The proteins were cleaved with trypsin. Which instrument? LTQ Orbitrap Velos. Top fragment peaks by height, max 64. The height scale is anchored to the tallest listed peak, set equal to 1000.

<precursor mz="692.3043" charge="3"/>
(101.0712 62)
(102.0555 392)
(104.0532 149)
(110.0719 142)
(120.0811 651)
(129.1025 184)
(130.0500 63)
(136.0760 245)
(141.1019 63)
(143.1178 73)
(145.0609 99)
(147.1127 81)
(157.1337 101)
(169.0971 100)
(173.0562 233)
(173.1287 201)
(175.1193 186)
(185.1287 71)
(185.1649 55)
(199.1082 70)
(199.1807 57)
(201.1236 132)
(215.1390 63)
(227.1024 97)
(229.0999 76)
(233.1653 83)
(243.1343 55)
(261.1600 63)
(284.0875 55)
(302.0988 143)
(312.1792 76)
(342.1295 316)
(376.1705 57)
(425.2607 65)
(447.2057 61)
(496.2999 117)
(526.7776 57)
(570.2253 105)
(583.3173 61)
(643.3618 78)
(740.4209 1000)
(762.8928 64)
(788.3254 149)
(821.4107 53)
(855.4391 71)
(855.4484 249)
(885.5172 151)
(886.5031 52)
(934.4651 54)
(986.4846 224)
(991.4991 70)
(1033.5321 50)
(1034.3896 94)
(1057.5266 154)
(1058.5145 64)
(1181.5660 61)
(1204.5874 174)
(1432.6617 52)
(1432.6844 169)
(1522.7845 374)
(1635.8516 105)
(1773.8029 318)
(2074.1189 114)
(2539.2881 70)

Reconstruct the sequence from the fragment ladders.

At charge 3+, a precursor m/z of 692.3043 gives a neutral mass of 2073.891 Da.

y ladder (C-terminus first), start = water + proton (19.018):
y1 175.1193: +156.1015 = R
y2 312.1792: +137.0599 = H
y3 425.2607: +113.0815 = L/I
y4 496.2999: +71.0392 = A
y5 643.3618: +147.0619 = F
y6 740.4209: +97.0591 = P
y7 855.4484: +115.0275 = D
y8 986.4846: +131.0362 = M
y9 1057.5266: +71.0420 = A
y10 1204.5874: +147.0608 = F
y12 1432.6844: +228.0970 = perhaps D + L/I, or E + V, or M + P, or N + N (order unknown)
y? 1773.8029: +341.1185 = residues left unassigned
From the last y ion up to MH+: 301.10 = perhaps D + W (order unknown)

b-ion ladder, read starting at the N-terminus, from a single proton (1.007):
b2 173.0562: +172.0489 = perhaps D + G (order unknown)
b3 302.0988: +129.0426 = E

Partial sequence: [172.0489 Da]E[341.1185 Da][228.0970 Da]FAMDPFALHR. Each L may be isoleucine.

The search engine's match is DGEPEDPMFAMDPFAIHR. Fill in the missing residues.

172.0489 = DG (calculated 172.048)
341.1185 = PED (calculated 341.122)
228.0970 = PM (calculated 228.093)
The whole peptide comes to 2073.892 Da, against 2073.891 measured.

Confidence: high
Explained peaks: [(102.0555, "imm E"), (104.0532, "imm M"), (110.0719, "imm H"), (120.0811, "imm F"), (145.0609, "a2"), (157.1337, "int. AI-CO"), (173.0562, "b2"), (175.1193, "y1"), (185.1287, "int. AI"), (199.1082, "int. EP-CO"), (227.1024, "int. EP"), (229.0999, "int. PM"), (284.0875, "b3-H2O"), (302.0988, "b3"), (312.1792, "y2"), (342.1295, "int. PED"), (376.1705, "int. PMF"), (425.2607, "y3"), (447.2057, "int. PMFA"), (496.2999, "y4"), (570.2253, "int. PEDPM"), (643.3618, "y5"), (740.4209, "y6"), (855.4484, "y7"), (986.4846, "y8"), (1057.5266, "y9"), (1204.5874, "y10"), (1432.6844, "y12"), (1773.8029, "y15")]